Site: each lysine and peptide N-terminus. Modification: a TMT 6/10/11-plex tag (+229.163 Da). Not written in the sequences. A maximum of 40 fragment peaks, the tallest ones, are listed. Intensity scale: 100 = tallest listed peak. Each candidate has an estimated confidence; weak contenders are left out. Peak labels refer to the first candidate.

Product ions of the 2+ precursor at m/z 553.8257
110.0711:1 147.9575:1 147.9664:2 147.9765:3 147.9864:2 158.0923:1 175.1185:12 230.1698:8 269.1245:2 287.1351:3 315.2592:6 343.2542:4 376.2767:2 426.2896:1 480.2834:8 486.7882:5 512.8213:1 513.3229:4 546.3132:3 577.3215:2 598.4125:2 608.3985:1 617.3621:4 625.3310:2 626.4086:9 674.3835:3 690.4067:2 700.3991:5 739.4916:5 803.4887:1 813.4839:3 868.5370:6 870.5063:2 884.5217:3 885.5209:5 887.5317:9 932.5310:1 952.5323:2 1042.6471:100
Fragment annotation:
y1: 175.1185
y5: 617.3621
b1: 343.2542
b3: 577.3215
b4: 690.4067
b5: 803.4887
b6: 932.5310
y1-NH3: 158.0923
y2-NH3: 287.1351
y6-CH4SO: 700.3991
b2-CH4SO: 426.2896
b3-CH4SO: 513.3229
b4-CH4SO: 626.4086
b5-CH4SO: 739.4916
b6-CH4SO: 868.5370
a1: 315.2592
tag ion: 230.1698
Sequence: LM(ox)SLIER (secure)
Mods: oxidation on M2 | Chemical formula: C45[13C]4H88N11[15N]O14S | Intensity explained: 31% | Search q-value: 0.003 | Species: Canis lupus | Observed mass: 1105.637 Da

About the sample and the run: Biological source: Canis lupus familiaris. The protease used was trypsin. Source instrument: Orbitrap Fusion Lumos.